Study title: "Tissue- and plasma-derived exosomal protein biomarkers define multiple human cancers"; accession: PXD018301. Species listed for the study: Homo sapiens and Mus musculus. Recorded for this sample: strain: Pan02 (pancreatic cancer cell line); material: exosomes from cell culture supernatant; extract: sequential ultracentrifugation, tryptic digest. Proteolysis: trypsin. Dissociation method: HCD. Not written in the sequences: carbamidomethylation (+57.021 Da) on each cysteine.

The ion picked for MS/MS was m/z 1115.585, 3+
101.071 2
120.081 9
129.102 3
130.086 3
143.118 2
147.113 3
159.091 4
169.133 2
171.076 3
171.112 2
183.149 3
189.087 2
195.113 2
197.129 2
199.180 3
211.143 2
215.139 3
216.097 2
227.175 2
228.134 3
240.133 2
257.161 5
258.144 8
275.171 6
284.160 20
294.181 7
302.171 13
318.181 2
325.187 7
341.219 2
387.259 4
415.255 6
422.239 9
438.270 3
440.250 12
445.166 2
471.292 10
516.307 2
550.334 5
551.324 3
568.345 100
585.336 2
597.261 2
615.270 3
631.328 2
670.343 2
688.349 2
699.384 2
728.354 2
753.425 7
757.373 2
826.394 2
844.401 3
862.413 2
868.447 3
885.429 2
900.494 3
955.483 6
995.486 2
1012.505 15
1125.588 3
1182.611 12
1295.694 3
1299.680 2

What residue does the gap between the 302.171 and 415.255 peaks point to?
The peaks are 113.084 apart, matching leucine or isoleucine (L/I) with residue mass 113.084.

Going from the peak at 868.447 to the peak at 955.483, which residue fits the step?
The spacing of 87.036 matches serine (S), whose residue mass is 87.032.

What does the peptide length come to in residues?
Number of residues: 33.

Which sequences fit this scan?
1. STLITDGSSPINLFNTAFGLLGLGSDGQPPVQK (confident, 99%)

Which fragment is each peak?
y1	147.113
y2	275.171
y4	471.292
y5	568.345
y7	753.425
y8	868.447
y9	955.483
y10	1012.505
y11	1125.588
y12	1182.611
y13	1295.694
b2	189.087
b3	302.171
b4	415.255
b5	516.307
b6	631.328
b7	688.349
b9	862.413
b13	1299.680
y1-H2O	129.102
y1-NH3	130.086
y2-H2O	257.161
y2-NH3	258.144
y10-NH3	995.486
b2-H2O	171.076
b3-H2O	284.160
b7-H2O	670.343
b8-H2O	757.373
b9-H2O	844.401
a4	387.259
internal GL-CO	143.118
internal PV-CO	169.133
internal GL	171.112
internal PI-CO	183.149
internal PP	195.113
internal PV	197.129
internal LI-CO	199.180
internal PI	211.143
internal TL	215.139
internal NT	216.097
internal LI	227.175
internal IN	228.134
internal PPV	294.181
internal FGL	318.181
internal PIN	325.187
internal INL	341.219
internal QPPV	422.239
internal PINL	438.270
internal PINLF	585.336
internal PINLFN	699.384
imm Q	101.071
imm F	120.081

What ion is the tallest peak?
The ion y5 accounts for m/z 568.345: the last 5 residues (PPVQK), charge 1+.